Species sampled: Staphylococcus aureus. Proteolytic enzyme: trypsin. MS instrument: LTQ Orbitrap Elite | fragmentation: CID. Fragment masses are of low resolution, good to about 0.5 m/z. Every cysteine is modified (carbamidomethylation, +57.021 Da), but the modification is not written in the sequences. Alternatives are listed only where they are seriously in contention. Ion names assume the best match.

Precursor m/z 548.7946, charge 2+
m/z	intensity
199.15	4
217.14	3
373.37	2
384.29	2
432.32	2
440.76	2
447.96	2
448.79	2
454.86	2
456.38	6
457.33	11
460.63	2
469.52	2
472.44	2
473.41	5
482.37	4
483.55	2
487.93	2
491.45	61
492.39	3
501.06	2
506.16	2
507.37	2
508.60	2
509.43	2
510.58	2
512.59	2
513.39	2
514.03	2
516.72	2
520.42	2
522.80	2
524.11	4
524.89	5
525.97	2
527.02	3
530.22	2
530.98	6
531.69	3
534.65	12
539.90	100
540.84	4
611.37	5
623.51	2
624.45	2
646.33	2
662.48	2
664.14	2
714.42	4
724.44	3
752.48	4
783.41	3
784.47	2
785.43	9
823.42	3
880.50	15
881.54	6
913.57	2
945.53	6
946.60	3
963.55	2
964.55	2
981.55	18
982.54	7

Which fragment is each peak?
- y2, 217.14
- y5, 611.37
- y7, 823.42
- b5, 623.51
- b6, 752.48
- b7, 880.50
- b8, 981.55
- b8^2, 491.45
- y2-18, 199.15
- y4-17, 457.33
- precursor-18^2, 539.90
- b7+i, 881.54
- b8+i, 982.54

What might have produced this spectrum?
LCVLHEKTP (0.99)

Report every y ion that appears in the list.
y2, y5 and y7.

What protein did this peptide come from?
Albumin (ALB, P02769, Bos taurus), residues 483 to 491; the same sequence is also encoded elsewhere (other genes: 1).